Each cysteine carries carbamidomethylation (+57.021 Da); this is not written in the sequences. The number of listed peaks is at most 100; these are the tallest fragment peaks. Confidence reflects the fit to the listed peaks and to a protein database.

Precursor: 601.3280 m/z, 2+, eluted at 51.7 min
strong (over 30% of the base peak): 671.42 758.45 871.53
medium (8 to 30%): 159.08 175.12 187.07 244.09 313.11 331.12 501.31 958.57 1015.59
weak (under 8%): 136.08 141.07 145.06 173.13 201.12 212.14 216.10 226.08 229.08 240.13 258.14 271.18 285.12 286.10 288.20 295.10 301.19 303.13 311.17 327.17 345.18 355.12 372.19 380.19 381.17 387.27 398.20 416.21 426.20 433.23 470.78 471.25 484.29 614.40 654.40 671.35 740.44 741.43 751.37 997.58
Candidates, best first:
- DAGSISGLNVLR: 99%
Modifications: none
Elemental formula: C50H88N16O18
Monoisotopic mass: 1200.6463 Da
Precursor mass error: -4.0 ppm
Cleavages seen: 10 of 11
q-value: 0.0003
Residues the ladder does not order: D1-A2
Peak labels:
y_1 175.12
y_2 288.20
y_3 387.27
y_4 501.31
y_5 614.40
y_6 671.42
y_7 758.45
y_8 871.53
y_9 958.57
y_10 1015.59
b_2 187.07
b_3 244.09
b_4 331.12
y_2-NH3 271.18
y_4-NH3 484.29
y_6-NH3 654.40
y_7-H2O 740.44
y_7-NH3 741.43
y_9-H2O(2+) 470.78
y_10-H2O 997.58
b_3-H2O 226.08
b_4-H2O 313.11
b_5-H2O 426.20
a_2 159.08
a_3 216.10
a_4 303.13
int GS 145.06
int SI-CO 173.13
int SI 201.12
int GSI-H2O 240.13
int GSI 258.14
int GSIS 345.18
int SGLN 372.19

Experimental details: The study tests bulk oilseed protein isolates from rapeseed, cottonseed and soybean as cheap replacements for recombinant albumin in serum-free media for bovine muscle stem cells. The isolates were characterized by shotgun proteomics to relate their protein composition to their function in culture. The sample: organism: Brassica napus; material: rapeseed protein isolate; extract: alkaline extraction, acid precipitation, soluble at pH 7.2, ultrafiltration 3 kDa. enzyme=trypsin. Instrument and fragmentation method: Orbitrap Exploris 480, HCD.